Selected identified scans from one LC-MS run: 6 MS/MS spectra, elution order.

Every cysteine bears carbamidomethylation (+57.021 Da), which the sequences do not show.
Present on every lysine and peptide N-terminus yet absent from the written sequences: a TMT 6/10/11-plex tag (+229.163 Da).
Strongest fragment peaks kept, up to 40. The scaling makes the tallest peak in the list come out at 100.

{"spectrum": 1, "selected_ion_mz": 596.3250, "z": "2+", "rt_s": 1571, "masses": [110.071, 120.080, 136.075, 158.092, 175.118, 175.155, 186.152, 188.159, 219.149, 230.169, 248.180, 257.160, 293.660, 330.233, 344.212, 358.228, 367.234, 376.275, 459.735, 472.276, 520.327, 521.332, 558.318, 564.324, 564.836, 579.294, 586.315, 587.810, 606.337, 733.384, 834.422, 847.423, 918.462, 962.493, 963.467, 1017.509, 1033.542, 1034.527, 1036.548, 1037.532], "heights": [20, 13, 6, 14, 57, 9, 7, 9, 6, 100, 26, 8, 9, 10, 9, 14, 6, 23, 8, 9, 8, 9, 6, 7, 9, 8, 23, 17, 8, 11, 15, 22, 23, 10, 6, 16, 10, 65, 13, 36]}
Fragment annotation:
  120.080 immonium F
  158.092 y1-NH3
  175.118 y1
  230.169 tag ion
  257.160 y2-NH3
  330.233 a1
  358.228 b1
  472.276 b2
  558.318 a3
  586.315 b3
  587.810 parent-NH3²⁺
  606.337 y5
  733.384 b4
  834.422 y7
  847.423 b5
  918.462 b6
Match: QNNFNAVR
Confidence: firm
Could also be: -
Chemical formula: C48[13C]4H83N16[15N]O15
Error: -0.4 ppm
Intensity explained: 51%
Taxon: Escherichia coli

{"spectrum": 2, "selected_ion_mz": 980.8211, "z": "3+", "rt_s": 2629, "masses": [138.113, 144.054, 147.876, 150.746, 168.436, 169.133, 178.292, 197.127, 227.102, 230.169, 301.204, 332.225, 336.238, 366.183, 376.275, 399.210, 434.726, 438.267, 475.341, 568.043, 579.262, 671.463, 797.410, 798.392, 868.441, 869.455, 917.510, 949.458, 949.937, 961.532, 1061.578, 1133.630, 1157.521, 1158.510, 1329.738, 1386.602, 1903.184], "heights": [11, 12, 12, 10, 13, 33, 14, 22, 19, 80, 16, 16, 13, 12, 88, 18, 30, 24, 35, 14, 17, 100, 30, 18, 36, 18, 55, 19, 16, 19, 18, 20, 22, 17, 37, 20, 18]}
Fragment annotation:
  169.133 internal PV-CO
  197.127 internal PV
  227.102 internal PE
  230.169 tag ion
  301.204 b1
  336.238 y4²⁺
  376.275 y1
  399.210 b7²⁺
  434.726 b8²⁺
  438.267 b2
  475.341 y2
  579.262 b10²⁺
  671.463 y4
  797.410 b7
  868.441 b8
  1061.578 y7
  1157.521 b10
  1386.602 b13
Match: AHSSGGAACEATGPEPVATCEPVVK
Confidence: good
Could also be: -
Chemical formula: C118[13C]8H204N32[15N]2O42S2
Error: -3.7 ppm
Intensity explained: 64%
Taxon: Mus musculus

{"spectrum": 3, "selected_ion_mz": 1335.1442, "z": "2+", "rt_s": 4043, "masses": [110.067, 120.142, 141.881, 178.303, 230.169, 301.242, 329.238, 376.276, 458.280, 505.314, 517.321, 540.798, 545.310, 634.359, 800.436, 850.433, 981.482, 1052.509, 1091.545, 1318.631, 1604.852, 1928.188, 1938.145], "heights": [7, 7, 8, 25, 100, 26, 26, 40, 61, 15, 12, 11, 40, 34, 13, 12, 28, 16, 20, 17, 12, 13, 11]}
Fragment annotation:
  230.169 tag ion
  301.242 a1
  329.238 b1
  376.276 y1
  458.280 b2
  505.314 y2
  517.321 a3
  545.310 b3
  634.359 y3
  800.436 b6
  850.433 y5
  981.482 y6
  1052.509 y7
  1091.545 b8
  1318.631 y9-NH3
Match: VESPGTYQQDPWAMTDEEK
Confidence: firm
Could also be: -
Chemical formula: C111[13C]8H179N25[15N]2O40S
Error: +0.2 ppm
Intensity explained: 83%

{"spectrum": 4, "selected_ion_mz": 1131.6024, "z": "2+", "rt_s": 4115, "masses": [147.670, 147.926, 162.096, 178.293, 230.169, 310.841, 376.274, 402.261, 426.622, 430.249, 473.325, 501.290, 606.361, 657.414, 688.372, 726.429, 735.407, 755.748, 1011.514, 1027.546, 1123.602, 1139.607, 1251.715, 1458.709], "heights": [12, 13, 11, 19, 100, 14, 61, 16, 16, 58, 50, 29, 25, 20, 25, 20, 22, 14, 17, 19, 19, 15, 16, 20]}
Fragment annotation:
  230.169 tag ion
  376.274 y1
  402.261 a2
  430.249 b2
  501.290 b3
  606.361 y3
  735.407 y4
  1011.514 b8
  1123.602 y7
  1139.607 b9
Match: AEAGPVEQQFLQETEK
Confidence: good
Could also be: -
Chemical formula: C94[13C]8H162N22[15N]2O33
Error: -1.9 ppm
Intensity explained: 57%
Taxon: Mus musculus

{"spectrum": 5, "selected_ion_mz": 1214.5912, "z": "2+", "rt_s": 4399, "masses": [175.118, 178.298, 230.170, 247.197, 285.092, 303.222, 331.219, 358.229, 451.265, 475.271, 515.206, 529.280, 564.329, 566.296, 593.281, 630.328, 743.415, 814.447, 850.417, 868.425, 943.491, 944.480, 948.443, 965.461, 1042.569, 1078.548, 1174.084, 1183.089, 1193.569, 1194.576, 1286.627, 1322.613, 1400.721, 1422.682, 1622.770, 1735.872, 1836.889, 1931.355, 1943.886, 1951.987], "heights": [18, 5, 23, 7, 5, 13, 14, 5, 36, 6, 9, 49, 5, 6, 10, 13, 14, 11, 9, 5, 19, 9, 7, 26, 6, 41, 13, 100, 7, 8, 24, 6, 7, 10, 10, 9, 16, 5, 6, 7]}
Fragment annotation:
  175.118 y1
  230.170 tag ion
  303.222 a1
  331.219 b1
  451.265 y3
  515.206 internal PSSQD
  529.280 b3-CH4SO
  566.296 y4
  593.281 b3
  630.328 b4-CH4SO
  743.415 b5-CH4SO
  814.447 b6-CH4SO
  850.417 y7-H2O
  868.425 y7
  943.491 b7-CH4SO
  948.443 y8-NH3
  965.461 y8
  1078.548 y9
  1193.569 y10
  1194.576 y10 13C
  1286.627 b10-CH4SO
  1322.613 y11
Match: TM(+15.99)DTLAEVEDIPSSQDLYR
Confidence: firm
Could also be: -
Chemical formula: C100[13C]4H167N24[15N]O39S
Error: +0.0 ppm
Intensity explained: 61%
Taxon: Mus musculus

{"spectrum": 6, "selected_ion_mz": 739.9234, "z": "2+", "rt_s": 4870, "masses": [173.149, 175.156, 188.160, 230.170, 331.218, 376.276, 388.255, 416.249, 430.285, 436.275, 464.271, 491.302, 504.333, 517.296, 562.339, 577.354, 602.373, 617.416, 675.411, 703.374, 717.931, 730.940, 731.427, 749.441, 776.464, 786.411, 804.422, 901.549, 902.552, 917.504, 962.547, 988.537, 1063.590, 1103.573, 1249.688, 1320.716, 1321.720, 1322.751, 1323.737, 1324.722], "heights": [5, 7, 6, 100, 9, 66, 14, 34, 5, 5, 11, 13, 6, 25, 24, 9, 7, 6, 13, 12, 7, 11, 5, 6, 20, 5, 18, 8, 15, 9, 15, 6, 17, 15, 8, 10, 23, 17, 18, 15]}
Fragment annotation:
  230.170 tag ion
  376.276 y1
  388.255 a1
  416.249 b1
  491.302 y2
  517.296 b2
  562.339 y3
  675.411 y4
  703.374 b3
  776.464 y5
  786.411 b4-H2O
  804.422 b4
  917.504 b5
  962.547 y6
  988.537 b6
  1063.590 y7
  1103.573 b7
Match: WTWTIADK
Confidence: firm
Could also be: -
Chemical formula: C65[13C]8H109N13[15N]2O17
Error: -0.8 ppm
Intensity explained: 65%
Taxon: Mus musculus

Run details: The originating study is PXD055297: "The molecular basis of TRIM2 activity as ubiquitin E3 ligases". The study's record names Homo sapiens and Mus musculus. Lysis, reduction/alkylation, SP3 trypsin digestion, TMT isobaric labelling, pooling, offline high pH reversed-phase fractionation; nanoLC C18 with DDA on Orbitrap Fusion Lumos, positive mode. Experimental condition: method: TMT isobaric labelling, high pH reversed-phase fractionation, nanoLC-MS/MS DDA; fraction: fraction 7. Digestion of the proteins employed trypsin. Fragmentation by HCD.